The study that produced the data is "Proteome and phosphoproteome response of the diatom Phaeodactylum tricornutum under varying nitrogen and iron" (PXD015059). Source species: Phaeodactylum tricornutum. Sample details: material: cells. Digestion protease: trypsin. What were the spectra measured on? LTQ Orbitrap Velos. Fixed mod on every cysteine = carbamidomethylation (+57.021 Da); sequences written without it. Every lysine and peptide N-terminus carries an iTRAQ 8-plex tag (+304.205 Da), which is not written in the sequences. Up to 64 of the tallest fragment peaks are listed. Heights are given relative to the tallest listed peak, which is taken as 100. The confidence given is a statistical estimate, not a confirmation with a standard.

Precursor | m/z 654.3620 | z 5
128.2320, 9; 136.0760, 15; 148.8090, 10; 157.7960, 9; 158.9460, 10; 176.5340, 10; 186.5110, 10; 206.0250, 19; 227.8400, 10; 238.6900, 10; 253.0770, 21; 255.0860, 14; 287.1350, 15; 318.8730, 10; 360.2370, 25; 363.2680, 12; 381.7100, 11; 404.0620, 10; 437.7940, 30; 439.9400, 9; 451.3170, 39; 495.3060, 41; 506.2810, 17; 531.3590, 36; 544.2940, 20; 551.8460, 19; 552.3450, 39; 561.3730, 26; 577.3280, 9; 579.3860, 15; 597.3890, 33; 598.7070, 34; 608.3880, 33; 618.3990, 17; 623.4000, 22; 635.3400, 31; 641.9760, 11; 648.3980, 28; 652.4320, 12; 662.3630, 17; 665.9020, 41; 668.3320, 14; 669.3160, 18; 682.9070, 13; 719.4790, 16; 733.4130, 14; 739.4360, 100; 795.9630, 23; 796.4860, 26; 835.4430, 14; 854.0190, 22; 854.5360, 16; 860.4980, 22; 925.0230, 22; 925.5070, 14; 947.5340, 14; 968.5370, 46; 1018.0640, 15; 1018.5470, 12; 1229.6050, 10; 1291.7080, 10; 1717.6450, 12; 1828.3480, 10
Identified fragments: 739.4360 is y10 2+, 968.5370 is y14 2+, 665.9020 is y9 2+, 495.3060 is y6 2+, 608.3880 is y8 2+, 437.7940 is y5 2+, 925.0230 is y13 2+, 860.4980 is y12 2+, 551.8460 is y7 2+, 506.2810 is b3, 287.1350 is int SAQ, 1018.0640 is y15 2+, 733.4130 is b6
Candidates, best first:
#1 SGGVGATISAQVSEELFDLLDAPVKR, 0.99
Mods: only the fixed ones
Chemical formula: C130[13C]14H239N37[15N]2O46
Theoretical neutral mass: 3266.7972 Da
Mass error: -7.2 ppm
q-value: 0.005
Protein match: Transketolase-like pyrimidine-binding domain-containing protein (PTTT1_LOCUS10508, A0A8J9SH34)
Protein's organism: Phaeodactylum tricornutum